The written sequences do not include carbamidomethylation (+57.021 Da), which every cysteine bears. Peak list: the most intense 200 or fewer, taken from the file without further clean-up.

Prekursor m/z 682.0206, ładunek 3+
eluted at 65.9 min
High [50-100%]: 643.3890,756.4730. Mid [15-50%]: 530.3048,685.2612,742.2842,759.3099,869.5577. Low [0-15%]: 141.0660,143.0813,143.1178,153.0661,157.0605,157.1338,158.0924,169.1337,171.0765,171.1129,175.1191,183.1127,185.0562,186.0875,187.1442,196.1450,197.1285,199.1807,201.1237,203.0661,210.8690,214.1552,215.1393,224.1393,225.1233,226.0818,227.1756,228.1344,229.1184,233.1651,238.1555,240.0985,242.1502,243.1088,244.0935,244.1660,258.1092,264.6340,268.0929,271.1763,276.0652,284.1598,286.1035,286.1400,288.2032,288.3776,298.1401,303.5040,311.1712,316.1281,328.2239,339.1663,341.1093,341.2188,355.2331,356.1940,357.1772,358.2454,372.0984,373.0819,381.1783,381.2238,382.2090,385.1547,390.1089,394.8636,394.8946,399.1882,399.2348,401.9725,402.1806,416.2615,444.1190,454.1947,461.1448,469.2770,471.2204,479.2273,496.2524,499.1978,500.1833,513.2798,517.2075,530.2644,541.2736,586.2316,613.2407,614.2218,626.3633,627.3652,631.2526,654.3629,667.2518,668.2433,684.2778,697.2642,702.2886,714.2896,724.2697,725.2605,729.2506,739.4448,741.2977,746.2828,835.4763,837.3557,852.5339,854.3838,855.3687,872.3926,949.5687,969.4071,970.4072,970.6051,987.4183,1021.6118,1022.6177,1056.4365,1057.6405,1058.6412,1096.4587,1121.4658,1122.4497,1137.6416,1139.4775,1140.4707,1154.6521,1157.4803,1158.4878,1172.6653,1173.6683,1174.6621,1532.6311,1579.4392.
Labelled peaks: 175.1191: y(1) +R; 288.2032: y(2) +L; 416.2615: y(3) +Q; 530.3048: y(4) +N; 643.3890: y(5) +L; 756.4730: y(6) +I; 869.5577: y(7) +I; 970.6051: y(8) +T; 1057.6405: y(9) +S; 1172.6653: y(10) +D; 242.1502: b(2) +QL; 402.1806: b(3) +C; 517.2075: b(4) +D; 631.2526: b(5) +N; 702.2886: b(6) +A; 759.3099: b(7) +G; 872.3926: b(8) +L; 987.4183: b(9) +D; 158.0924: y(1)-NH3; 271.1763: y(2)-NH3; 399.2348: y(3)-NH3; 513.2798: y(4)-NH3; 626.3633: y(5)-NH3; 739.4448: y(6)-NH3; 852.5339: y(7)-NH3; 1154.6521: y(10)-H2O; 224.1393: b(2)-H2O; 225.1233: b(2)-NH3; 385.1547: b(3)-NH3; 499.1978: b(4)-H2O; 500.1833: b(4)-NH3; 613.2407: b(5)-H2O; 614.2218: b(5)-NH3; 684.2778: b(6)-H2O; 685.2612: b(6)-NH3; 741.2977: b(7)-H2O; 742.2842: b(7)-NH3; 854.3838: b(8)-H2O; 855.3687: b(8)-NH3; 969.4071: b(9)-H2O; 1056.4365: b(10)-H2O; 1157.4803: b(11)-H2O; 214.1552: a(2); 143.1178: int(GL-CO); 171.1129: int(GL); 185.0562: int(DS-H2O); 186.0875: int(NA); 187.1442: int(TI-CO); 197.1285: int(TI-H2O); 199.1807: int(II-CO); 201.1237: int(LD-CO); 203.0661: int(DS); 215.1393: int(TI); 227.1756: int(II); 228.1344: int(LN); 229.1184: int(LD); 243.1088: int(NQ); 276.0652: int(CD); 286.1400: int(GLD); 328.2239: int(TII); 341.2188: int(ILN); 356.1940: int(LNQ); 357.1772: int(AGLD); 390.1089: int(CDN); 461.1448: int(CDNA); 469.2770: int(ILNQ); 627.3652: y(5)-NH3 isotope; 970.4072: b(9)-H2O isotope; 1058.6412: y(9) isotope; 1158.4878: b(11)-H2O isotope; 1173.6683: y(10) isotope; 1174.6621: y(10) 2nd isotope
Interpretation: QLCDNAGLDSTIILNQLR, probability 99%
Mods: only the fixed ones | Formula: C85H146N26O30S | Calculated monoisotopic mass: 2043.0419 Da | Error: -0.9 ppm | Matched intensity: 86% | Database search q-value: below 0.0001 | Source protein: T-complex protein 1 subunit eta (A0A3Q0KPW4) | Protein's organism: Schistosoma mansoni | Order not shown by the fragments: Q1-L2

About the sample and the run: The sample is from Schistosoma mansoni. Conditions of this sample: material: esophageal fragment; time: adult, 45 days after mouse infection. Proteins were cut into peptides with trypsin.